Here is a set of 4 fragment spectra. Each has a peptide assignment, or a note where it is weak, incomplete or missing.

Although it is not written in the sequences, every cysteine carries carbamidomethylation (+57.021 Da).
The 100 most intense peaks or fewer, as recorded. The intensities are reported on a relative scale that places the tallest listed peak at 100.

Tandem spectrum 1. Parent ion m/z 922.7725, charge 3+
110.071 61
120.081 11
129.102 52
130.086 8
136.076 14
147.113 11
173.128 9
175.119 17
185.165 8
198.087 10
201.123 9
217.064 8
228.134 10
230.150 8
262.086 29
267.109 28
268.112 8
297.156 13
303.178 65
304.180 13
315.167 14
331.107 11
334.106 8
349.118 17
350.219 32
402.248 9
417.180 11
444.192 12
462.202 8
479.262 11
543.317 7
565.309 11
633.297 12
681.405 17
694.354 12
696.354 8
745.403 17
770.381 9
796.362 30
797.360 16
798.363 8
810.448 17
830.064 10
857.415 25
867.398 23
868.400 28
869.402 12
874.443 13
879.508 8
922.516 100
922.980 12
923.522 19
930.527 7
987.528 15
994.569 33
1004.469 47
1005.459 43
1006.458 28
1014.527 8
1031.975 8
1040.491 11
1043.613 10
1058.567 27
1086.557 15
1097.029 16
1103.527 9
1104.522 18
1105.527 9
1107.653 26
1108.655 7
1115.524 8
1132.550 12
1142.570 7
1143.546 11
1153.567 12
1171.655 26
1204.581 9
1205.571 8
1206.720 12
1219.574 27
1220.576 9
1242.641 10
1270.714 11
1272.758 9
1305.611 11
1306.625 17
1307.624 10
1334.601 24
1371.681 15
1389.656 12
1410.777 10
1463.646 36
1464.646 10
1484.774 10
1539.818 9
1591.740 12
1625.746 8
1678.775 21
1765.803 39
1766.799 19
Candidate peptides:
* MN[Deamidated]SLIINSISSKEESQFYEYNIR, probability 80%
* MNSLIIN[Deamidated]SISSKEESQFYEYNIR, probability 10%
The site of the modification is ambiguous.
Precursor neutral mass: 2765.296 Da
Interpreted peaks, taking the likeliest candidate: 120.081 is imm(F), 136.076 is imm(Y), 175.119 is y1, 334.106 is b3, 402.248 is y3, 565.309 is y4, 694.354 is y5, 770.381 is b7-NH3, 857.415 is y6, 874.443 is b8, 987.528 is b9, 1115.524 is y8-NH3, 1132.550 is y8, 1219.574 is y9, 1220.576 is y9 isotope

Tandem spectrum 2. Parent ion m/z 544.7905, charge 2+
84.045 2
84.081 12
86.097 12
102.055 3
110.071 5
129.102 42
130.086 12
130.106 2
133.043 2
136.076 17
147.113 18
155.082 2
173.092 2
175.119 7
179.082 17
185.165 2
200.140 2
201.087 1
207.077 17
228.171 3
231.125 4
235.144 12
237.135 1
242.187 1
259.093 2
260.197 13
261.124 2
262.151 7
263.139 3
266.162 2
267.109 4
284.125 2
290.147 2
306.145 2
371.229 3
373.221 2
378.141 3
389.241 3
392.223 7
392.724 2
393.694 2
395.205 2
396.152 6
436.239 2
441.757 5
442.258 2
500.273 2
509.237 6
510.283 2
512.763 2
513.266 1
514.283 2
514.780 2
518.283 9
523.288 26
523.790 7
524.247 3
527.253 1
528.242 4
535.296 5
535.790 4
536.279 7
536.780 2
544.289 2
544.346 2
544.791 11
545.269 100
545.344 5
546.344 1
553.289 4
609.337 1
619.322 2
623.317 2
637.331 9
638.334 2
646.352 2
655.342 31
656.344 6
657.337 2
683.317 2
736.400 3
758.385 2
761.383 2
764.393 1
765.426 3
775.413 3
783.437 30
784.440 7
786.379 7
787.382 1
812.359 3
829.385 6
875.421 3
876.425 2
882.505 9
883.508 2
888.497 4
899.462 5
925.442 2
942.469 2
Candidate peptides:
* [Acetyl]-YVKHEELK isolated at M+1, probability 90%
PTMs: acetylation on the N-terminus
Molecular formula: C50H78N12O15
Precursor neutral mass: 1087.566 Da (M+1 peak)
Interpreted peaks: 84.045 is imm(E-H2O), 84.081 is imm(K-NH3), 86.097 is imm(L/I), 102.055 is imm(E), 110.071 is imm(H), 129.102 is y1-H2O, 130.086 is y1-NH3, 130.106 is y1-H2O isotope, 136.076 is imm(Y), 147.113 is y1, 242.187 is y2-H2O, 260.197 is y2, 371.229 is y3-H2O, 378.141 is HEE-H2O internal, 389.241 is y3, 392.223 is y6^2, 392.724 is y6^2 isotope, 395.205 is KHE internal, 396.152 is HEE internal, 441.757 is y7^2, 442.258 is y7^2 isotope, 500.273 is y4-H2O, 509.237 is HEEL internal, 518.283 is y4, 524.247 is KHEE internal, 544.289 is precursor^2, 544.791 is precursor^2 isotope, 637.331 is y5-H2O, 638.334 is y5-H2O isotope, 655.342 is y5, 656.344 is y5 isotope, 657.337 is y5 2nd isotope, 765.426 is y6-H2O, 783.437 is y6, 784.440 is y6 isotope, 882.505 is y7, 883.508 is y7 isotope

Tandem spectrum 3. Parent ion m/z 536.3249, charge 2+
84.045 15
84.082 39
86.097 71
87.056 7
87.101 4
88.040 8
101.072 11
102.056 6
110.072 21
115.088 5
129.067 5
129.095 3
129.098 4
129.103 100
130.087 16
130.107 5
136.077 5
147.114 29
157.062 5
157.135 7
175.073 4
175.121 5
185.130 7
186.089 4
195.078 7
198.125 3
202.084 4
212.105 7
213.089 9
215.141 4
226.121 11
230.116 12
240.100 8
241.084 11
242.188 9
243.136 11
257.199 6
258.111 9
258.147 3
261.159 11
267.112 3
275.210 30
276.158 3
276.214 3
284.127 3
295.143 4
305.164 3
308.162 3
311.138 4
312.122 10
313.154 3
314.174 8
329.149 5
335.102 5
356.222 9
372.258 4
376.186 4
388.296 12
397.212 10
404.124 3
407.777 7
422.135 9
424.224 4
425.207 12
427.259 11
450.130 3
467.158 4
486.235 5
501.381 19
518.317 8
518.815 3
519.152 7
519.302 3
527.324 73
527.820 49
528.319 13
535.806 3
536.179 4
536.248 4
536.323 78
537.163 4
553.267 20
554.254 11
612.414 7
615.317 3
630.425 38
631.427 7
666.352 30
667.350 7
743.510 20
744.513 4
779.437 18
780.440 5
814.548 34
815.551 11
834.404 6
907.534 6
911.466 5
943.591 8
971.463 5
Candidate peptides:
* NN[Deamidated]VKNLLKK, probability 50%
* N[Deamidated]NVKNLLKK, probability 40%
The site of the modification is ambiguous.
Precursor neutral mass: 1070.635 Da
Interpreted peaks, taking the likeliest candidate: 84.082 is imm(K-NH3), 86.097 is imm(L/I), 87.056 is a1, 87.101 is imm(L/I) isotope, 129.103 is y1-H2O, 130.087 is y1-NH3, 130.107 is y1-H2O isotope, 147.114 is y1, 202.084 is a2, 257.199 is y2-H2O, 275.210 is y2, 276.214 is y2 isotope, 311.138 is b3-H2O, 312.122 is b3-NH3, 329.149 is b3, 388.296 is y3, 501.381 is y4, 527.324 is precursor-H2O^2, 527.820 is precursor-H2O^2 isotope, 528.319 is precursor-H2O^2 2nd isotope

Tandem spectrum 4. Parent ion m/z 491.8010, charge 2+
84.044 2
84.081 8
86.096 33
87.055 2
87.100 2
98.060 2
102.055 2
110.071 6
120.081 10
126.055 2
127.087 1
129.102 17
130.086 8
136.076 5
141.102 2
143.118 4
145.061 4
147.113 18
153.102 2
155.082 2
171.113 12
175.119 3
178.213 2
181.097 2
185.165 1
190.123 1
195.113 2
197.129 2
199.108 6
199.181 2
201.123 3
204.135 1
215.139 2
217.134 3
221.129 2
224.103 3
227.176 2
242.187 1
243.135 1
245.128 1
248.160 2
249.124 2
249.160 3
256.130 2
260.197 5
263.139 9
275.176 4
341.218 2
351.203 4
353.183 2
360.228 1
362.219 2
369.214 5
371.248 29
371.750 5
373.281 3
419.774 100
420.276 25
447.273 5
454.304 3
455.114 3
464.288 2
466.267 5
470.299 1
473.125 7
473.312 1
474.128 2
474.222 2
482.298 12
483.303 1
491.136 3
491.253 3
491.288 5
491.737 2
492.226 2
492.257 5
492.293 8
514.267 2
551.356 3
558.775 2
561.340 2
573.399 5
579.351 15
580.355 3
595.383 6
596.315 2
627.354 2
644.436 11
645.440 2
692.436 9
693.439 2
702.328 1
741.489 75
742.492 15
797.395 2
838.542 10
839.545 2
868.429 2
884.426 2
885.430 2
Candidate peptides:
* [Acetyl]-TPPASILIK isolated at M+1, probability 90%
PTMs: acetylation on the N-terminus
Molecular formula: C46H80N10O13
Precursor neutral mass: 981.587 Da (M+1 peak)
Interpreted peaks: 84.081 is imm(K-NH3), 86.096 is imm(L/I), 87.100 is imm(L/I) isotope, 129.102 is y1-H2O, 130.086 is y1-NH3, 147.113 is y1, 195.113 is PP internal, 199.181 is IL-CO internal, 201.123 is SI internal, 227.176 is IL internal, 242.187 is y2-H2O, 256.130 is PAS internal, 260.197 is y2, 353.183 is PPAS internal, 369.214 is PASI internal, 371.248 is y7^2, 371.750 is y7^2 isotope, 373.281 is y3, 419.774 is y8^2, 420.276 is y8^2 isotope, 466.267 is PPASI internal, 482.298 is precursor-H2O^2, 573.399 is y5, 579.351 is PPASIL internal, 580.355 is PPASIL internal isotope, 595.383 is PASILI internal, 644.436 is y6, 645.440 is y6 isotope, 741.489 is y7, 742.492 is y7 isotope, 838.542 is y8, 839.545 is y8 isotope

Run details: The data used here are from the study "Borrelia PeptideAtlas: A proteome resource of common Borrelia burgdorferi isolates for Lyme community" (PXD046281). Sample organism: Borreliella burgdorferi. Cultured spirochetes; membrane proteins enriched by surface biotinylation, total proteome fractionated by high pH reversed-phase chromatography; tryptic digests analysed by LC-MS/MS (Q Exactive and other instruments).